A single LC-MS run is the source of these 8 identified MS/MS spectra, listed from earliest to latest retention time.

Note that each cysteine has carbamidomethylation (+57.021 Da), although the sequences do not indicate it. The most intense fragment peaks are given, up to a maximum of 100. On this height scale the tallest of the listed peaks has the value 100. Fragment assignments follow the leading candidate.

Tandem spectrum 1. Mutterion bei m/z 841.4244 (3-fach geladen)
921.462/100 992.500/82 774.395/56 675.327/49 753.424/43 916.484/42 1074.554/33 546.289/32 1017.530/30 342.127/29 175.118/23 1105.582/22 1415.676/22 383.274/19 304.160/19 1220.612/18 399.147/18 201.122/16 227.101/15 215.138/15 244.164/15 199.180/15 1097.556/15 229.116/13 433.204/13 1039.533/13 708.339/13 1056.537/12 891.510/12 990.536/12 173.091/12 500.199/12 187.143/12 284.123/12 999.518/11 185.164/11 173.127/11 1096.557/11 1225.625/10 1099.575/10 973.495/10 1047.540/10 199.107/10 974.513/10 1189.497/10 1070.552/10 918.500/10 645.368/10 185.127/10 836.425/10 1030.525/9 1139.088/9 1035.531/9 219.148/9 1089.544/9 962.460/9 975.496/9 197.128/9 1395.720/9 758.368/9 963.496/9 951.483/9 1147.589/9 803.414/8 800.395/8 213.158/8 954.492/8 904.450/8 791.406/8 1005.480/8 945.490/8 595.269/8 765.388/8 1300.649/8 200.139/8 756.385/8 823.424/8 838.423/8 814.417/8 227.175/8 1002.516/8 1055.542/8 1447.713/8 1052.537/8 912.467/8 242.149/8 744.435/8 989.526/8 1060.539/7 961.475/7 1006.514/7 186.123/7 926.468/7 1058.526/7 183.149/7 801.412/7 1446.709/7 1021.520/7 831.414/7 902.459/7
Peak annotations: 175.118 -> y1, 304.160 -> y2, 433.204 -> y3, 546.289 -> y4, 675.327 -> y5, 774.395 -> y6, 921.462 -> y7, 992.500 -> y8, 1105.582 -> y9, 1220.612 -> y10, 1446.709 -> y12, 227.175 -> b2, 383.274 -> b3, 753.424 -> b7, 916.484 -> b8, 1017.530 -> b9, 1074.554 -> b10, 1300.649 -> b12, 1415.676 -> b13, 708.339 -> b13^2, 800.395 -> b15^2, 756.385 -> y6-18, 999.518 -> b9-18, 1056.537 -> b10-18, 1035.531 -> b19-18^2, 199.180 -> a2, 185.127 -> LA internal, 199.107 -> PE-28 internal, 201.122 -> DL-28 internal, 227.101 -> PE internal, 229.116 -> DL internal, 284.123 -> GPE internal, 342.127 -> PED internal, 399.147 -> GPED internal, 1447.713 -> y12 iso1
Top candidate: IIRPSAN[Deamidated]YTGPEDLAFVEIEER isolated at M+2, probable, 90%
Order not shown by the fragments: P4-N7, P11-E12

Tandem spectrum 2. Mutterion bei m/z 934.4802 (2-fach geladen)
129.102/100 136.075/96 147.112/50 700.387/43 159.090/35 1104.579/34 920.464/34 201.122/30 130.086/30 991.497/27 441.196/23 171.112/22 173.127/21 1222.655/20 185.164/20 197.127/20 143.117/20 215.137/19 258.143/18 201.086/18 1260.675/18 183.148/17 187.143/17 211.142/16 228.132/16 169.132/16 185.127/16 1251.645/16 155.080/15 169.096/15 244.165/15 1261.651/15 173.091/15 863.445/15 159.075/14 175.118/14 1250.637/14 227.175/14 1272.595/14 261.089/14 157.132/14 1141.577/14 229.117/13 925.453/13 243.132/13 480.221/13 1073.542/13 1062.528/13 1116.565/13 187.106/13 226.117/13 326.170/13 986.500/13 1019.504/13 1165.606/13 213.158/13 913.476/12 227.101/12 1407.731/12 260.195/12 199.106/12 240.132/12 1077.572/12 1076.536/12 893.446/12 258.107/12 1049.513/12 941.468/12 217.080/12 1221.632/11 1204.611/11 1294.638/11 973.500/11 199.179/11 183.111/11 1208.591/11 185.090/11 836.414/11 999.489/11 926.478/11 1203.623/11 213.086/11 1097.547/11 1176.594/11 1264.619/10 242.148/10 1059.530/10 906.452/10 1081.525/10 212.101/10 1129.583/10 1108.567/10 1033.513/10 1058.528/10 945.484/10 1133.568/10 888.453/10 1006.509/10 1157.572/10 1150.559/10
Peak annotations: 147.112 -> y1, 260.195 -> y2, 700.387 -> y6, 863.445 -> y7, 920.464 -> y8, 991.497 -> y9, 1104.579 -> y10, 1260.675 -> y12, 1407.731 -> y13, 201.086 -> b2, 129.102 -> y1-18, 130.086 -> y1-17, 973.500 -> y9-18, 173.091 -> a2, 925.453 -> precursor-17^2, 242.148 -> LAG internal, 326.170 -> PVE internal, 441.196 -> PVED internal, 136.075 -> imm(Y)
Top candidate: EAMQFGVLAGYPVEDIK isolated at M+1, probable, 90%
Order not shown by the fragments: E1-A2, M3-Q4, G6-V7, P12-D15

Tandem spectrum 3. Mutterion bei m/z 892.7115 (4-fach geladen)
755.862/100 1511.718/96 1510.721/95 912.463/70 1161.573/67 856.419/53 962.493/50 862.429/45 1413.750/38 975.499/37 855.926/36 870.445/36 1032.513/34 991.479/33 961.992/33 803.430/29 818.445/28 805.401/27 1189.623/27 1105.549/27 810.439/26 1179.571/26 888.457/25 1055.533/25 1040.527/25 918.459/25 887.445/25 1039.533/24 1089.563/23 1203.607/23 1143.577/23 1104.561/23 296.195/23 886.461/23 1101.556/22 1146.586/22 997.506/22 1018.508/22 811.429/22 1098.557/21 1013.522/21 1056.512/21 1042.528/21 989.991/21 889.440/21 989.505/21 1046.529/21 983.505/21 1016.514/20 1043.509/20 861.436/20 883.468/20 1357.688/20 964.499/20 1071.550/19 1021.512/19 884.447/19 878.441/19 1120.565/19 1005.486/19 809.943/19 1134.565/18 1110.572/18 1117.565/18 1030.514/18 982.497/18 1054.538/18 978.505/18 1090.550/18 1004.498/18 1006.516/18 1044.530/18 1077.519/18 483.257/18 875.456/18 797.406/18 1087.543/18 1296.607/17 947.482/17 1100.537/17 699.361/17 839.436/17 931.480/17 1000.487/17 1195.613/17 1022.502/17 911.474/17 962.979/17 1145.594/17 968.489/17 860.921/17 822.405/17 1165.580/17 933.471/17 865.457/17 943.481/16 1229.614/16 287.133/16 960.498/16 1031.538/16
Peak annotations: 803.430 -> y7, 918.459 -> y8, 1032.513 -> y9, 1179.571 -> y10, 1510.721 -> y13, 755.862 -> y13^2, 805.401 -> y14^2, 855.926 -> y15^2, 912.463 -> y16^2, 961.992 -> y17^2, 997.506 -> y18^2, 1054.538 -> y19^2, 699.361 -> b7, 862.429 -> b8, 975.499 -> b9, 1161.573 -> b11, 1357.688 -> b13, 822.405 -> b16^2, 1040.527 -> b29^3, 1145.594 -> y21-18^2, 296.195 -> b3-17, 1143.577 -> b11-18, 287.133 -> TNA internal, 483.257 -> PVTNA internal, 962.493 -> y17^2 iso1, 1511.718 -> y13 iso1
Top candidate: LKADAEAYLGEPVTNAVITVPAYFNDAERQATK isolated at M+2, probable, 95%
Order not shown by the fragments: L1-A7, G10-E11, P12-V13, P21-Y23, A27-R29, Q30-K33

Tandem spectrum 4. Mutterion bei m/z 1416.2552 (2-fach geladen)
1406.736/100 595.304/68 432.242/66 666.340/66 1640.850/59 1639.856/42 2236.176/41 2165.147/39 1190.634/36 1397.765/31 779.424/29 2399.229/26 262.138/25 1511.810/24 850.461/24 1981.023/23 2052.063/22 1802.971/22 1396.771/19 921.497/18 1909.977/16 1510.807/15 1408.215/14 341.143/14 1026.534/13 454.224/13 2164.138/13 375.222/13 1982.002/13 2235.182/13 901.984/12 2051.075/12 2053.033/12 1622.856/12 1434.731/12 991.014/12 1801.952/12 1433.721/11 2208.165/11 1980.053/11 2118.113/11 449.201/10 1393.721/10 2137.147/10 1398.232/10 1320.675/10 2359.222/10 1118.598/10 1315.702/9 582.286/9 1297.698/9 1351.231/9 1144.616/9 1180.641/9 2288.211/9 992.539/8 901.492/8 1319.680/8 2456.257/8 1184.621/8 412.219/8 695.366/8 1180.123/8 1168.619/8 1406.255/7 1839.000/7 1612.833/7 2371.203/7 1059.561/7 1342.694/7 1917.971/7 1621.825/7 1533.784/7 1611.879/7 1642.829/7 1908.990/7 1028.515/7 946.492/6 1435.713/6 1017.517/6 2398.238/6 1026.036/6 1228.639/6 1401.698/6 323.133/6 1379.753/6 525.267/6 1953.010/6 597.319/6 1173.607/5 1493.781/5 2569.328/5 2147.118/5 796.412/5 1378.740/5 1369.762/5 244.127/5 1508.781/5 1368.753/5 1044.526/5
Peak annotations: 262.138 -> y2, 375.222 -> y3, 432.242 -> y4, 595.304 -> y5, 666.340 -> y6, 779.424 -> y7, 850.461 -> y8, 921.497 -> y9, 992.539 -> y10, 1190.634 -> y12, 1319.680 -> y13, 1434.731 -> y14, 1533.784 -> y15, 1802.971 -> y17, 901.984 -> y17^2, 1917.971 -> y18, 2118.113 -> y20, 1059.561 -> y20^2, 2288.211 -> y22, 1144.616 -> y22^2, 2359.222 -> y23, 1180.123 -> y23^2, 1315.702 -> y26^2, 1351.231 -> y27^2, 1028.515 -> b11, 1184.621 -> b12, 1297.698 -> b13, 1396.771 -> b14, 1511.810 -> b15, 1640.850 -> b16, 1909.977 -> b19, 1981.023 -> b20, 991.014 -> b20^2, 2052.063 -> b21, 1026.534 -> b21^2, 2165.147 -> b22, 2236.176 -> b23, 1118.598 -> b23^2, 2399.229 -> b24, 2456.257 -> b25, 1228.639 -> b25^2, 2569.328 -> b26, 1342.694 -> b27^2, 244.127 -> y2-18, 1173.607 -> y12-17, 341.143 -> b4-18, 454.224 -> b5-18, 525.267 -> b6-18, 582.286 -> b7-18, 695.366 -> b8-18, 796.412 -> b9-18, 1379.753 -> b14-17, 1493.781 -> b15-18, 1622.856 -> b16-18, 946.492 -> b19-18^2, 1017.517 -> b21-18^2, 2147.118 -> b22-18, 2137.147 -> a22, 1406.736 -> precursor-18^2, 412.219 -> PTAAA internal, 449.201 -> YGLD internal, 1320.675 -> y13 iso1, 1397.765 -> b14 iso1
Top candidate: EAGTIAGLTVDRIVN[Deamidated]EPTAAALAYGLDK isolated at M+1, probable, 90%
Order not shown by the fragments: G3-I5, G7-L8, T9-V10, P17-T18

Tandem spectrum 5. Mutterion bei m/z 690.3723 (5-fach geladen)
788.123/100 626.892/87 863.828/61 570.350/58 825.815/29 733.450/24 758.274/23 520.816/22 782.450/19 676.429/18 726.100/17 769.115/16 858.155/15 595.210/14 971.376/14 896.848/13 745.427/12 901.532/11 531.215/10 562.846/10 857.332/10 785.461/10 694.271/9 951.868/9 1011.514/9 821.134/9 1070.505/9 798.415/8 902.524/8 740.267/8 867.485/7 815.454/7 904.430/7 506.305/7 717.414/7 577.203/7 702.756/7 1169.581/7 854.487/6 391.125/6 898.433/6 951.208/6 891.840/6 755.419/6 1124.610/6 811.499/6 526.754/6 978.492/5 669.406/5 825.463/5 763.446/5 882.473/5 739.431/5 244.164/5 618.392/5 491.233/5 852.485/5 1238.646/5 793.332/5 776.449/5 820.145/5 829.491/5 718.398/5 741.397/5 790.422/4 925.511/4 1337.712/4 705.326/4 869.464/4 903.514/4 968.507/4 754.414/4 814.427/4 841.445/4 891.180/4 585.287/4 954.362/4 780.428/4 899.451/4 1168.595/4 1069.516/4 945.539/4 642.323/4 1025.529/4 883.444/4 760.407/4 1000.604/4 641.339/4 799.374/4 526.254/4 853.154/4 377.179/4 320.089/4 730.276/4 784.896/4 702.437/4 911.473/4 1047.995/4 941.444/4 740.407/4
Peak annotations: 785.461 -> y7, 520.816 -> y9^2, 570.350 -> y10^2, 626.892 -> y11^2, 676.429 -> y12^2, 733.450 -> y13^2, 811.499 -> y15^2, 726.100 -> y20^3, 769.115 -> y21^3, 788.123 -> y22^3, 825.815 -> y23^3, 863.828 -> y24^3, 896.848 -> y25^3, 951.208 -> y26^3, 391.125 -> b4, 595.210 -> b6, 758.274 -> b7, 857.332 -> b8, 971.376 -> b9, 941.444 -> b18^2, 1047.995 -> b20^2, 531.215 -> b6-64, 577.203 -> b6-18, 740.267 -> b7-18, 954.362 -> b9-17, 904.430 -> b17-17^2, 730.276 -> a7, 320.089 -> GM[Oxidation]D internal, 377.179 -> YVN internal
Top candidate: AGM[Oxidation]DGFYVNLGEALRDVGVNVLVVRPGQVRTK isolated at M+2, probable, 95%
Order not shown by the fragments: A1-D4, G5-F6, A13-V17, V24-R25, P26-K32

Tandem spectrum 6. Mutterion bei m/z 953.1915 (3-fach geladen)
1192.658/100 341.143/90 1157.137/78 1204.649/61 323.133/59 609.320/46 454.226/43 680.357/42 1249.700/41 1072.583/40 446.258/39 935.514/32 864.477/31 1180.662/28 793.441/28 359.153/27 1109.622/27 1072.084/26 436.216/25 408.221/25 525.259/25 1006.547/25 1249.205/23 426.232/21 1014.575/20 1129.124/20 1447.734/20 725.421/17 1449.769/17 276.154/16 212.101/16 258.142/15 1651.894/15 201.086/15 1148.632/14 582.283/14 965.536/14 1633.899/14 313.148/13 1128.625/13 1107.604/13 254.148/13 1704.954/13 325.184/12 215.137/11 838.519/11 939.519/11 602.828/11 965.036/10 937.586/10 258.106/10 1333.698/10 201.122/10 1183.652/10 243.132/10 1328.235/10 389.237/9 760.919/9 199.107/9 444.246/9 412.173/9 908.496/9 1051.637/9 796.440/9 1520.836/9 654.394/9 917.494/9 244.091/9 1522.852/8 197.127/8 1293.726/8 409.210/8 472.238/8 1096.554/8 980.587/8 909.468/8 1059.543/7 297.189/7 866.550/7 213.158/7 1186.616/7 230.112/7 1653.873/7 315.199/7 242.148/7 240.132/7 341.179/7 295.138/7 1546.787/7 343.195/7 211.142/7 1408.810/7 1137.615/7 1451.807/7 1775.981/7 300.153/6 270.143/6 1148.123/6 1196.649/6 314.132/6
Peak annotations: 276.154 -> y2, 389.237 -> y3, 446.258 -> y4, 609.320 -> y5, 680.357 -> y6, 793.441 -> y7, 864.477 -> y8, 935.514 -> y9, 1006.547 -> y10, 1107.604 -> y11, 1204.649 -> y12, 602.828 -> y12^2, 1333.698 -> y13, 1447.734 -> y14, 908.496 -> y17^2, 965.036 -> y18^2, 1014.575 -> y19^2, 1072.084 -> y20^2, 1128.625 -> y21^2, 1157.137 -> y22^2, 1192.658 -> y23^2, 1249.205 -> y24^2, 1328.235 -> y26^2, 201.086 -> b2, 258.106 -> b3, 359.153 -> b4, 472.238 -> b5, 1196.649 -> b12, 1408.810 -> b14, 1522.852 -> b15, 1651.894 -> b16, 258.142 -> y2-18, 1148.123 -> y22-18^2, 1148.632 -> y22-17^2, 1183.652 -> y23-18^2, 341.143 -> b4-18, 454.226 -> b5-18, 525.259 -> b6-18, 582.283 -> b7-18, 909.468 -> b10-18, 230.112 -> a3, 444.246 -> a5, 197.127 -> TI-18 internal, 199.107 -> PT internal, 213.158 -> VL internal, 215.137 -> TI internal, 242.148 -> IAG internal, 243.132 -> LE internal, 244.091 -> NE internal, 270.143 -> PTA internal, 300.153 -> GLE internal, 341.179 -> PTAA internal, 343.195 -> AGTI internal, 965.536 -> y18^2 iso1, 1072.583 -> y20^2 iso1, 1129.124 -> y21^2 iso1, 1249.700 -> y24^2 iso1
Top candidate: EAGTIAGLN[Deamidated]VLRIVNEPTAAALAYGLEK isolated at M+2, probable, 90%
Order not shown by the fragments: E1-A2, I13-V14, E27-K28

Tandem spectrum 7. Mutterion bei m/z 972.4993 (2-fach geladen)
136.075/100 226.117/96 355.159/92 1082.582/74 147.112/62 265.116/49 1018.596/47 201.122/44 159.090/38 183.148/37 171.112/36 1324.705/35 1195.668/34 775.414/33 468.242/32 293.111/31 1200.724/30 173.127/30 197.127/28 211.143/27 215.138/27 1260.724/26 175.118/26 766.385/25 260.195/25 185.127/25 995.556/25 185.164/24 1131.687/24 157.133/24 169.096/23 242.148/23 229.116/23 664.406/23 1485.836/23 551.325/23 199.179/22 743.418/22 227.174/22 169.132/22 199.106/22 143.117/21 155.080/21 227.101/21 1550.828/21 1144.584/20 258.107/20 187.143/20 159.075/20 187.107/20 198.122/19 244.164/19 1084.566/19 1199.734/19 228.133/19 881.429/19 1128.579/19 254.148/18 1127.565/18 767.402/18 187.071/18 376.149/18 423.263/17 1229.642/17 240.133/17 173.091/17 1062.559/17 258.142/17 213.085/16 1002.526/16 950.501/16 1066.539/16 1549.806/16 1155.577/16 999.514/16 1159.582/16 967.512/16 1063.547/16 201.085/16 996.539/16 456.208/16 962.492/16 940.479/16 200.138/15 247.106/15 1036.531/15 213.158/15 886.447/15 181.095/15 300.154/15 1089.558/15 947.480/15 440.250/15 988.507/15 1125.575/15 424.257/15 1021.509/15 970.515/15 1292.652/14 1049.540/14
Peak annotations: 147.112 -> y1, 260.195 -> y2, 423.263 -> y3, 551.325 -> y4, 664.406 -> y5, 995.556 -> y8, 1082.582 -> y9, 1195.668 -> y10, 1324.705 -> y11, 1549.806 -> y13, 775.414 -> y13^2, 293.111 -> b2, 743.418 -> y13-64^2, 376.149 -> b3-18, 265.116 -> a2, 355.159 -> PQE internal, 456.208 -> TPQE internal, 468.242 -> PQEI internal, 136.075 -> imm(Y)
Top candidate: EYTPQEISAM[Oxidation]ILQYLK isolated at M+1, confident, 99%
Order not shown by the fragments: E1-Y2, P4-Q5, A9-I11

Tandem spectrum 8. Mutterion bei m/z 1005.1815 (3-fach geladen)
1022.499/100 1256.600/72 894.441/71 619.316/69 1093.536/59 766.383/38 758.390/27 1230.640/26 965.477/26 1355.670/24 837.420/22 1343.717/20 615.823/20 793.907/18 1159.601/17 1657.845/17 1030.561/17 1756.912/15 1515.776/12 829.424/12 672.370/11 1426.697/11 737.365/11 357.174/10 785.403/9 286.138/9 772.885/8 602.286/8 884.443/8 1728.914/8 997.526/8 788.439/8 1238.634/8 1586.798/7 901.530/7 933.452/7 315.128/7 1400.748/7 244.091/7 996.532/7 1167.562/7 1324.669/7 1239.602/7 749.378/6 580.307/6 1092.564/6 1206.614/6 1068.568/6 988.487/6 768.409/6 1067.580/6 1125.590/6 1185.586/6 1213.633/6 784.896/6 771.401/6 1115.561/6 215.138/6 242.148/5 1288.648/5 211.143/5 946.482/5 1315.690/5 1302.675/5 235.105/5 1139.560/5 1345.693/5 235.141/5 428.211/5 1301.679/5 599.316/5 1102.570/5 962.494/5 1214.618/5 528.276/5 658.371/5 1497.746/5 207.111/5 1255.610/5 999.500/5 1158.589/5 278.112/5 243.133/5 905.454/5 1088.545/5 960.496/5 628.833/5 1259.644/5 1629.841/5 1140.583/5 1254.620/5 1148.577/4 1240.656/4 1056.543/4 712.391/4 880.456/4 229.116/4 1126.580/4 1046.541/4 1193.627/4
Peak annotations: 619.316 -> y5, 766.383 -> y6, 837.420 -> y7, 894.441 -> y8, 965.477 -> y9, 1022.499 -> y10, 1093.536 -> y11, 1256.600 -> y12, 1355.670 -> y13, 1426.697 -> y14, 1497.746 -> y15, 749.378 -> y15^2, 278.112 -> b2, 788.439 -> b6, 901.530 -> b7, 1030.561 -> b8, 1159.601 -> b9, 580.307 -> b9^2, 1230.640 -> b10, 615.823 -> b10^2, 1343.717 -> b11, 672.370 -> b11^2, 1400.748 -> b12, 1515.776 -> b13, 758.390 -> b13^2, 1586.798 -> b14, 793.907 -> b14^2, 1657.845 -> b15, 829.424 -> b15^2, 1756.912 -> b16, 960.496 -> b17^2, 1088.545 -> b21^2, 602.286 -> y5-17, 1238.634 -> y24-18^2, 771.401 -> b6-17, 784.896 -> b14-18^2, 785.403 -> b14-17^2, 1115.561 -> b22-17^2, 1629.841 -> a15, 1728.914 -> a16, 207.111 -> YA-28 internal, 215.138 -> IE-28 internal, 235.105 -> YA internal, 242.148 -> QL internal, 243.133 -> IE internal, 244.091 -> GDA internal, 286.138 -> LGD internal, 315.128 -> GDAA internal, 357.174 -> ALGD internal, 528.276 -> RIEE internal
Top candidate: YNQLLRIEEALGDAAVYAGAGAFPRFQ[Deamidated]A isolated at M+1, probable, 90%
Order not shown by the fragments: Y1-N2, Q3-R6, P24-A28

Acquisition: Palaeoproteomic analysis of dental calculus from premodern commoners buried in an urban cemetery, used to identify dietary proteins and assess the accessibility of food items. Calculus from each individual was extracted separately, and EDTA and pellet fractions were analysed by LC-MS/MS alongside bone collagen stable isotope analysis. The sample: organism: Homo sapiens; material: dental calculus (archaeological). Enzymatic digestion was performed using trypsin. Spectra were acquired by HCD fragmentation; the instrument was Q Exactive Plus.